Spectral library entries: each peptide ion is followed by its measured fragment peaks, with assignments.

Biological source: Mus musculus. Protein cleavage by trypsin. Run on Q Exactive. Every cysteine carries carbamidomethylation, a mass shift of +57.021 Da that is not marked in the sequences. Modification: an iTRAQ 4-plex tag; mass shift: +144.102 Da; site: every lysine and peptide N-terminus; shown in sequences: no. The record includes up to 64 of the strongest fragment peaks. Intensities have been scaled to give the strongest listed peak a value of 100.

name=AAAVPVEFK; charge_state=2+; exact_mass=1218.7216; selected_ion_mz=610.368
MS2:
(110.071,13)
(120.081,4) (imm F)
(136.076,5)
(145.108,16) (tag ion)
(158.093,2)
(163.118,2)
(169.134,6) (int(VP-CO))
(175.119,11)
(188.151,7) (a1+)
(197.129,6) (int(VP))
(216.146,10) (b1+)
(228.182,4)
(246.157,5)
(259.188,4) (a2+)
(260.136,2)
(274.152,6)
(287.184,21) (b2+)
(291.215,38) (y1+)
(326.171,11) (int(PVE))
(330.226,18) (a3+)
(334.191,19)
(348.189,11)
(348.236,5)
(355.070,4)
(357.216,3)
(358.221,100) (b3+)
(359.242,3)
(373.220,4) (y5-H2O++)
(419.274,5)
(429.294,11) (a4+)
(437.281,3)
(438.283,46) (y2+)
(444.258,5)
(457.289,26) (b4+)
(473.240,2) (int(PVEF))
(487.275,3)
(488.246,4)
(495.305,4)
(530.315,2)
(532.358,4)
(549.316,10) (y3-H2O+)
(557.343,4)
(558.310,4)
(567.326,20) (y3+)
(619.346,3)
(621.336,4)
(662.330,2)
(666.396,8) (y4+)
(667.378,3)
(676.380,3)
(690.361,3)
(695.372,6)
(745.436,4) (y5-H2O+)
(762.446,3)
(763.448,71) (y5+)
(775.414,3)
(846.451,6)
(850.405,3)
(862.516,7) (y6+)
(933.555,3) (y7+)
(945.519,4)
(1004.594,3) (y8+)
(1074.560,8)
(1075.615,6)
END
Reliability: 0.99

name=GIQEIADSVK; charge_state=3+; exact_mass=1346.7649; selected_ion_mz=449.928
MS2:
(102.055,5) (imm E)
(110.071,6)
(120.081,4)
(130.050,2)
(136.076,3)
(141.066,3)
(145.109,8) (tag ion)
(159.077,2) (int(AD-CO))
(159.113,5)
(175.071,3) (int(DS-CO))
(175.119,2)
(187.072,4) (int(AD))
(197.129,4)
(202.130,10) (b1+)
(203.066,2) (int(DS))
(208.143,2)
(222.141,3)
(228.182,3)
(241.082,7)
(246.193,4)
(256.093,3) (int(ADS-H2O))
(258.109,2) (int(QE))
(260.136,3)
(274.104,2) (int(ADS))
(286.662,2)
(287.220,10) (a2+)
(289.211,3)
(291.215,100) (y1+)
(301.199,2)
(305.225,3)
(306.228,5)
(315.215,25) (b2+)
(327.166,2)
(332.241,9)
(370.221,2)
(390.283,22) (y2+)
(392.263,2)
(405.258,2)
(415.279,8) (a3+)
(423.200,5)
(431.274,5)
(438.284,6)
(441.269,2)
(442.271,2)
(443.274,54) (b3+)
(459.305,3) (y3-H2O+)
(477.316,35) (y3+)
(499.300,4)
(508.290,2)
(528.328,2)
(536.285,3)
(544.322,14) (a4+)
(555.289,3) (b4-NH3+)
(570.313,4)
(571.315,4)
(572.317,96) (b4+)
(574.331,7) (y4-H2O+)
(592.343,20) (y4+)
(605.306,4)
(645.370,5) (y5-H2O+)
(657.406,2) (a5+)
(663.380,17) (y5+)
(685.401,11) (b5+)
(871.465,2) (b7+)
END
Reliability: 0.99

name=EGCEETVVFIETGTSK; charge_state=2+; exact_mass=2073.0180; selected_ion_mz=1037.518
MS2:
(120.081,13) (imm F)
(145.108,36) (tag ion)
(149.603,11)
(149.613,23)
(149.646,25)
(149.656,10)
(149.667,9)
(149.675,8)
(175.119,11)
(178.209,27)
(218.059,9) (int(GC))
(228.182,13)
(233.164,8)
(236.800,7)
(246.158,25) (a1+)
(247.144,11) (int(VF))
(274.151,34) (b1+)
(277.144,8)
(291.214,77) (y1+)
(305.140,14)
(331.172,16) (b2+)
(378.247,66) (y2+)
(390.283,11)
(400.195,26)
(442.380,7)
(463.207,33) (a3+)
(467.275,9)
(472.262,14)
(479.294,24) (y3+)
(491.204,34) (b3+)
(518.305,10) (y4-H2O+)
(521.229,11)
(529.236,11)
(536.315,49) (y4+)
(539.241,9)
(548.355,9)
(583.284,12)
(592.255,25) (a4+)
(610.277,10)
(611.282,22)
(619.355,8) (y5-H2O+)
(620.247,80) (b4+)
(637.364,69) (y5+)
(699.398,7)
(721.294,26) (a5+)
(724.368,13)
(730.389,11)
(748.395,19) (y6-H2O+)
(749.289,90) (b5+)
(766.407,38) (y6+)
(806.304,34)
(822.342,20) (a6+)
(831.333,7)
(832.328,100) (b6-H2O+)
(850.336,80) (b6+)
(879.491,30) (y7+)
(903.399,10)
(905.380,9)
(921.414,16) (a7+)
(931.393,44) (b7-H2O+)
(949.404,48) (b7+)
(1026.559,36) (y8+)
(1048.469,34) (b8+)
(1125.623,16) (y9+)
END
Reliability: 0.99

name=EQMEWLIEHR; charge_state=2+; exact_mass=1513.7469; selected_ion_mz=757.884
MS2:
(110.071,10) (imm H)
(120.080,3)
(136.076,6)
(141.102,4)
(145.108,10) (tag ion)
(156.077,3)
(159.092,4) (imm W)
(169.097,3)
(175.119,15) (y1+)
(179.081,4)
(197.092,9)
(220.108,3)
(221.084,4)
(228.183,3)
(235.119,3)
(238.119,12)
(246.156,4) (a1+)
(266.113,24)
(274.118,3)
(274.151,6) (b1+)
(281.051,9)
(284.124,22)
(291.214,29)
(295.150,4) (y2-NH3+)
(299.060,5)
(312.177,9) (y2+)
(333.191,3)
(341.018,6)
(344.204,4)
(348.236,11)
(351.202,4)
(355.069,2)
(359.029,3)
(369.213,9)
(379.197,5)
(400.712,4)
(402.210,6) (b2+)
(404.299,3)
(415.035,3)
(415.279,3)
(443.274,6)
(445.289,100)
(466.230,8)
(476.295,3)
(484.241,7)
(512.295,4)
(522.230,3)
(530.305,5)
(533.251,3) (b3+)
(560.317,5)
(589.346,3)
(644.371,4)
(662.295,7) (b4+)
(666.285,4)
(730.422,6)
(800.416,3)
(845.447,4)
(853.468,4) (y6+)
(884.395,3)
(982.517,5) (y7+)
(1113.546,3) (y8+)
(1118.559,3)
(1241.603,4) (y9+)
(1370.652,5)
END
Reliability: 0.90

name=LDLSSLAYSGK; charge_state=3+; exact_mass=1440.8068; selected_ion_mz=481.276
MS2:
(110.071,4)
(119.049,5)
(120.081,14)
(133.043,5)
(136.076,100) (imm Y)
(145.108,12) (tag ion)
(158.093,3)
(159.092,4)
(175.119,10)
(201.124,3) (int(LS))
(207.113,11) (int(AY-CO))
(223.108,6) (int(YS-CO))
(228.182,5)
(230.198,3) (a1+)
(235.108,3) (int(AY))
(245.124,4)
(251.102,3) (int(YS))
(258.193,8) (b1+)
(291.215,36) (y1+)
(312.677,3)
(348.236,56) (y2+)
(365.185,4)
(373.220,36) (b2+)
(375.235,4)
(402.212,3)
(404.299,4)
(409.220,9)
(417.258,6) (y3-H2O+)
(433.265,4)
(435.268,97) (y3+)
(445.254,6)
(446.273,7)
(454.279,10)
(458.247,5)
(458.308,7) (a3+)
(486.305,30) (b3+)
(491.932,5)
(494.232,5)
(494.309,3)
(501.262,10)
(517.309,16)
(522.305,11)
(529.626,3)
(555.326,20) (b4-H2O+)
(563.294,4)
(573.337,20) (b4+)
(580.321,7) (y4-H2O+)
(581.268,5)
(598.332,37) (y4+)
(612.354,3)
(624.347,28)
(632.373,4) (a5+)
(641.356,3)
(642.359,63) (b5-H2O+)
(650.364,7)
(660.370,35) (b5+)
(669.371,15) (y5+)
(719.384,4)
(745.460,6) (a6+)
(751.391,4)
(755.443,27) (b6-H2O+)
(763.376,4)
(773.455,9) (b6+)
(844.490,10) (b7+)
END
Reliability: 0.99

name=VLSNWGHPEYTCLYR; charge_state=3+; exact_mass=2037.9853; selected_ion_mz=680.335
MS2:
(110.071,93) (imm H)
(120.081,7)
(130.065,12)
(136.076,18) (imm Y)
(145.109,29) (tag ion)
(158.093,5) (y1-NH3+)
(159.092,17) (imm W)
(167.093,11) (int(GH-CO))
(175.119,26) (y1+)
(195.088,5) (int(GH))
(199.108,16) (int(PE-CO))
(216.182,10) (a1+)
(227.103,18) (int(PE))
(233.128,4)
(244.177,14) (b1+)
(256.093,4)
(258.193,8)
(291.215,16)
(321.156,6) (y2-NH3+)
(338.182,4) (y2+)
(357.262,14) (b2+)
(388.267,14)
(390.166,8) (int(PEY))
(426.284,8) (b3-H2O+)
(444.294,9) (b3+)
(451.267,4) (y3+)
(455.754,7)
(461.321,4)
(469.751,4) (b7++)
(473.204,4)
(530.341,4) (a4+)
(540.327,14) (b4-H2O+)
(551.255,4) (y8++)
(558.337,34) (b4+)
(562.259,9)
(586.332,11)
(610.780,4) (y9-H2O++)
(611.295,9) (y4+)
(631.824,5)
(655.358,4)
(672.382,12)
(686.419,12)
(695.848,4)
(700.375,27)
(712.345,14) (y5+)
(716.422,11) (a5+)
(744.418,12) (b5+)
(766.402,4)
(784.412,25) (b6-NH3+)
(788.867,4)
(797.424,4)
(801.439,24) (b6+)
(875.408,38) (y6+)
(910.507,4)
(986.441,4) (y7-H2O+)
(991.535,9)
(1004.451,26) (y7+)
(1057.475,4)
(1083.493,4) (y8-H2O+)
(1084.480,5) (y8-NH3+)
(1101.504,100) (y8+)
(1101.618,4)
(1238.559,4) (y9+)
(1295.587,6) (y10+)
END
Reliability: 0.99